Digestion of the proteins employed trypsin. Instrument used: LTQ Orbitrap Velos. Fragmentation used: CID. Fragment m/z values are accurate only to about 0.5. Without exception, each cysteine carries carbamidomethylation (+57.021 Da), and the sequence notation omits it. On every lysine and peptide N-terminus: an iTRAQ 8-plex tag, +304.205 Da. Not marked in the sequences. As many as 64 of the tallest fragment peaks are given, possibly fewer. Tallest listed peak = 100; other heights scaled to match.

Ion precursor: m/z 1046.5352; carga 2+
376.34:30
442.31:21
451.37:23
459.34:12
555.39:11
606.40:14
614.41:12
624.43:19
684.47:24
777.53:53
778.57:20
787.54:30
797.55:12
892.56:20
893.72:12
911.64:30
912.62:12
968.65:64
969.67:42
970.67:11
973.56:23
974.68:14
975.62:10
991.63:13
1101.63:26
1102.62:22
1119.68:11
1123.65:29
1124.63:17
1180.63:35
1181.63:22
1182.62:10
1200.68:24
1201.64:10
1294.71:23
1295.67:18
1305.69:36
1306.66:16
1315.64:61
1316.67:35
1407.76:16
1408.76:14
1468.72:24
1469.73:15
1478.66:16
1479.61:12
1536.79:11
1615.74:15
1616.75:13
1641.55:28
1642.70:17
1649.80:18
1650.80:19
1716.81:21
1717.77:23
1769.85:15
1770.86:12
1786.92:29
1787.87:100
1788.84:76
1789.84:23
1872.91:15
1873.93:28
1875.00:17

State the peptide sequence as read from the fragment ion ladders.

From precursor m/z 1046.5352 and charge 2+, the neutral mass comes to 2091.056 Da.

y series, read from the C-terminus, starting from water plus a proton (19.018):
y1 451.37: +432.35 = K(+304.21)
y2 614.41: +163.04 = Y
y3 777.53: +163.12 = Y
y4 892.56: +115.03 = D
y5 991.63: +99.07 = V
y6 1119.68: +128.05 = Q
y 1305.69: +186.01 = a gap, perhaps W, or A + D, or E + G, or S + V
y 1468.72: +163.03 = Y
y 1615.74: +147.02 = F
y 1716.81: +101.07 = T
From the last y ion to the whole peptide (MH+): 375.25 = A with the terminal +304.21

Here is the b series, read from the N-terminus and starting from a proton (1.007):
b1 376.34: +375.33 = A with the terminal +304.21
b3 624.43: +248.09 = a gap, perhaps F + T, or M(+15.99) + T
b4 787.54: +163.11 = Y
b 973.56: +186.02 = a gap, perhaps W, or A + D, or E + G, or S + V
b 1101.63: +128.07 = Q
b 1200.68: +99.05 = V
b 1315.64: +114.96 = D
b 1478.66: +163.02 = Y
The last b ion falls 595.39 short of MH+ minus water, which corresponds to a gap, perhaps K(+304.21) + Y

Result: ATFY[186.02]QVDYYK, incomplete where a mass is shown.

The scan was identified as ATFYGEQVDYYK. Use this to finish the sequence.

186.02: GE, 186.064 by calculation
Calculated mass 2091.077 Da; observed 2091.056 Da.

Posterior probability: 90%
Annotation: b1 376.34 | y1 451.37 | b2-H2O 459.34 | b3-H2O 606.40 | y2 614.41 | b3 624.43 | y3 777.53 | y3 13C 778.57 | b4 787.54 | y4 892.56 | y4 13C 893.72 | b6 973.56 | b6 13C 974.68 | y5 991.63 | b7 1101.63 | y6 1119.68 | b8 1200.68 | b8 13C 1201.64 | y8 1305.69 | y8 13C 1306.66 | b9 1315.64 | b9 13C 1316.67 | y9 1468.72 | y9 13C 1469.73 | b10 1478.66 | b10 13C 1479.61 | y10 1615.74 | y10 13C 1616.75 | y11 1716.81 | y11 13C 1717.77